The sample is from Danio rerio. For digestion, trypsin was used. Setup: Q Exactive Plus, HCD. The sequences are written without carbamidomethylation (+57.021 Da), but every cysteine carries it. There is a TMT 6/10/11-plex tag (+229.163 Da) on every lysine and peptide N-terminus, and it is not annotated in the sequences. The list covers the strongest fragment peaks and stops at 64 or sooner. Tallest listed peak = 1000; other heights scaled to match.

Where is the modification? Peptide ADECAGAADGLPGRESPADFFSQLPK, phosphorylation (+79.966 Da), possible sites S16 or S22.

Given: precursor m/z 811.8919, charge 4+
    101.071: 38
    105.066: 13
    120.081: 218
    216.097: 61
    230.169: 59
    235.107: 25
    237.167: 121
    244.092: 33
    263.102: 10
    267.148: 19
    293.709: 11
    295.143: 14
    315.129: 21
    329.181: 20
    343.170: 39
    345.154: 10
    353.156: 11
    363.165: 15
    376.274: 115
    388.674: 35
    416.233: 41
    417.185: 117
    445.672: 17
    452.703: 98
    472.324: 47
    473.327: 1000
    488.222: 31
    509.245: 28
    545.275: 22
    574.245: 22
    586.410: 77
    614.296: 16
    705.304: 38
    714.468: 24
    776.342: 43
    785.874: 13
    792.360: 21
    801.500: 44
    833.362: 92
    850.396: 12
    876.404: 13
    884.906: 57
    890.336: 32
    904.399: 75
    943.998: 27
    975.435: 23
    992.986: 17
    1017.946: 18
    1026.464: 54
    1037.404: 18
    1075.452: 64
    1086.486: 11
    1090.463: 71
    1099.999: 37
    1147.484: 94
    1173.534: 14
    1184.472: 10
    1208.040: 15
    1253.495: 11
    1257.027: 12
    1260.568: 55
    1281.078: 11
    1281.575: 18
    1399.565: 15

Position of the modification: S16. Written out: ADECAGAADGLPGRES(+79.97)PADFFSQLPK. The site that agrees with y5 at 801.500, b18²⁺ at 1017.946 and b19²⁺ at 1075.452 is S16 and not S22.

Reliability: high
Fragment assignments:
mz,ion
376.274,y1
473.327,y2
237.167,y2²⁺
586.410,y3
293.709,y3²⁺
714.468,y4
801.500,y5
992.986,y15²⁺
416.233,b2
545.275,b3
705.304,b4
776.342,b5
833.362,b6
904.399,b7
975.435,b8
1090.463,b9
1147.484,b10
1260.568,b11
785.874,b14²⁺
850.396,b15²⁺
1017.946,b18²⁺
1075.452,b19²⁺
943.998,y15-H3PO4²⁺
884.906,b16-H3PO4²⁺
1026.464,b19-H3PO4²⁺
1099.999,b20-H3PO4²⁺
1173.534,b21-H3PO4²⁺
1257.027,b22-H2O²⁺
1281.078,b23-H3PO4²⁺
876.404,a7
216.097,internal SQ
235.107,internal FS
244.092,internal ADG
263.102,internal DF
267.148,internal FF-CO
295.143,internal FF
315.129,internal GAAD
329.181,internal SQL
343.170,internal GRE
345.154,internal FSQ-H2O
363.165,internal FSQ
101.071,immonium Q
120.081,immonium F
230.169,tag ion
1281.575,b23-H3PO4²⁺ M+1